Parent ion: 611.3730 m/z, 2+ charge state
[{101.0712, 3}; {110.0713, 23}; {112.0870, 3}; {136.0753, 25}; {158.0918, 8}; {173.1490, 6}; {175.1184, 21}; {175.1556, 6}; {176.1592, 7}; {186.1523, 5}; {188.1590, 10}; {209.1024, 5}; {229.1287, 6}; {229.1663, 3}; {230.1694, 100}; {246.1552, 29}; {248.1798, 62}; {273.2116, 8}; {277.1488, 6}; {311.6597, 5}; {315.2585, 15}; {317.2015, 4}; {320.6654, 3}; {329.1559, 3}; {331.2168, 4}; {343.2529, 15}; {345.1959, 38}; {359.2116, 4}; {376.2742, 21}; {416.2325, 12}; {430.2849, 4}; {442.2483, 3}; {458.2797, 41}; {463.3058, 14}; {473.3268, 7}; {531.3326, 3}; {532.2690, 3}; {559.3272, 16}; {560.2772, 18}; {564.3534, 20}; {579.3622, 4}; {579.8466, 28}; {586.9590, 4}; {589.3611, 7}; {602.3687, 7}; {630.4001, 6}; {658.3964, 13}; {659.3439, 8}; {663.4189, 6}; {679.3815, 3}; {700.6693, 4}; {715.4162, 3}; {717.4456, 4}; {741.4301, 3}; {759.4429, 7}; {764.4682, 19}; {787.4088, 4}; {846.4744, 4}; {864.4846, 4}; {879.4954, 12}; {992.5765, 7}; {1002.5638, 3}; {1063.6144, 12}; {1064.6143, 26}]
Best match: (tmt)-LDTVTSK(tmt) [99%]
Mods: a TMT 6/10/11-plex tag on the N-terminus and a TMT 6/10/11-plex tag on K7
Elemental formula: C48[13C]8H98N10[15N]2O17
Calculated mass: 1220.7382 Da
Matched intensity: 41%
From protein: DNA repair protein RAD50 (Rad50, P70388)
Protein's organism: Mus musculus
Precursor neutral mass: 1220.731 Da
Marked peaks: 230.1694 [intact tag], 315.2585 [a1], 343.2529 [b1], 376.2742 [y1], 430.2849 [a2], 458.2797 [b2], 463.3058 [y2], 531.3326 [a3], 559.3272 [b3], 564.3534 [y3], 602.3687 [parent-18^2], 630.4001 [a4], 658.3964 [b4], 663.4189 [y4], 741.4301 [b5-18], 759.4429 [b5], 764.4682 [y5], 846.4744 [b6], 879.4954 [y6]

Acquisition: Taxon: Mus musculus. The sample: material: CD4+ T cell blasts; extract: streptavidin affinity purification; mixed: p110δ-AviTag vs control pull-down, unstimulated vs TCR-stimulated. enzyme=trypsin. Mass spectrometer Q Exactive Plus, fragmentation HCD.